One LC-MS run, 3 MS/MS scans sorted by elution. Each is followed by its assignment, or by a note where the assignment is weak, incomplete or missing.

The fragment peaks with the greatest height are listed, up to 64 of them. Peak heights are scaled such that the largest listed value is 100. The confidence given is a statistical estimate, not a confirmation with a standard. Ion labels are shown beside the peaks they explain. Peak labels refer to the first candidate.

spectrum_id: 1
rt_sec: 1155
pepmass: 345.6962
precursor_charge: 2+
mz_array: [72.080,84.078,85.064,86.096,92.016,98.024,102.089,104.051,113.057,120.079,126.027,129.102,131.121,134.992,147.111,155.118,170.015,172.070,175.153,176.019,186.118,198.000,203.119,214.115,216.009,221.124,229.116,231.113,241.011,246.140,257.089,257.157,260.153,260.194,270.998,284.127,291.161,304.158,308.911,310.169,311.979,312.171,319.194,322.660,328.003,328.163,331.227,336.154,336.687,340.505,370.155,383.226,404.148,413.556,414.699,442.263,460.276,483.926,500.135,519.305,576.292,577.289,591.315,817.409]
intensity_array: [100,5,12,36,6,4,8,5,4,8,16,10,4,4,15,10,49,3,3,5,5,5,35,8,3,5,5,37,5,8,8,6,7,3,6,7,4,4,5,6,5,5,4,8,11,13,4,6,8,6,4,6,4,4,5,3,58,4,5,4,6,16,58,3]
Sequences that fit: no confident match

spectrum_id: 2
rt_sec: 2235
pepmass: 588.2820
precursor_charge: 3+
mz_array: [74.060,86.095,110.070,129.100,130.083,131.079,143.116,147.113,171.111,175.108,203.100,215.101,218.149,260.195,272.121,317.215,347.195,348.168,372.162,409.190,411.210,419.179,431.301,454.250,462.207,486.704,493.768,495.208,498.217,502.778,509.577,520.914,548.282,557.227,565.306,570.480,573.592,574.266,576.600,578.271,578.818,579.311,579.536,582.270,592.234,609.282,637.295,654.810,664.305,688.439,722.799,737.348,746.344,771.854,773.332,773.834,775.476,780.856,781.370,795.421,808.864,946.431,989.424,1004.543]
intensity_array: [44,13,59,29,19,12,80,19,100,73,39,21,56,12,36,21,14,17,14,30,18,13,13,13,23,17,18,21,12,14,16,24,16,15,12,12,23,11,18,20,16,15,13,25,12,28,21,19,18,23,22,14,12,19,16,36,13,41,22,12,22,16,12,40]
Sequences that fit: unknown

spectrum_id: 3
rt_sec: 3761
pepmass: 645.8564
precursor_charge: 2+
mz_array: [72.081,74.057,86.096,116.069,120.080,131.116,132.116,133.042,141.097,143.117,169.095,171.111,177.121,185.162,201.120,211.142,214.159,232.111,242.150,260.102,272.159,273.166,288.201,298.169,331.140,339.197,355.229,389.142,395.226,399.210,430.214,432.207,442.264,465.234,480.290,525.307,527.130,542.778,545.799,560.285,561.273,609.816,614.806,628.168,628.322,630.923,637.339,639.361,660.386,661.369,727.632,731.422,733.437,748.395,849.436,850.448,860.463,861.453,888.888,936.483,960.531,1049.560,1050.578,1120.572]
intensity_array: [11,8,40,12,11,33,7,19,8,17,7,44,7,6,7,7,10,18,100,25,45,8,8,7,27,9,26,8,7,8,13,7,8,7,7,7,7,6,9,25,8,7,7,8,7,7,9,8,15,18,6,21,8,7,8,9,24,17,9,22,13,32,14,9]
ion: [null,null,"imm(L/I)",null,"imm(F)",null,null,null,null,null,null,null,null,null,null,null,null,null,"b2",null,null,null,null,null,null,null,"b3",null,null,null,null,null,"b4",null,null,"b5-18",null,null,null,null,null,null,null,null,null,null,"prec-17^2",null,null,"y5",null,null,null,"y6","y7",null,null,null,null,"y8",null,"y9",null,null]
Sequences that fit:
1) LQLSTSPFLER, likely, 80%
2) something unlisted, unlikely, 20%
Apparently also in the isolation window: AVC(cam)VEAGMLALR, charge 2, m/z 645.34; its peaks: b2 171.111, y2 288.201, b3 331.140, b4 430.214, y6 660.386, y7 731.422, y8 860.463

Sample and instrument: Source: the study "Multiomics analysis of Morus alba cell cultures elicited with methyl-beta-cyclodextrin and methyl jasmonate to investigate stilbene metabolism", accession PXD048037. Sample source (organism): Morus alba. Experimental condition: material: suspension culture cells; extract: total protein, phenol extraction, tryptic digest. Enzyme used for proteolysis: trypsin. Instrument and fragmentation method: 6550 iFunnel Q-TOF LC/MS, CID.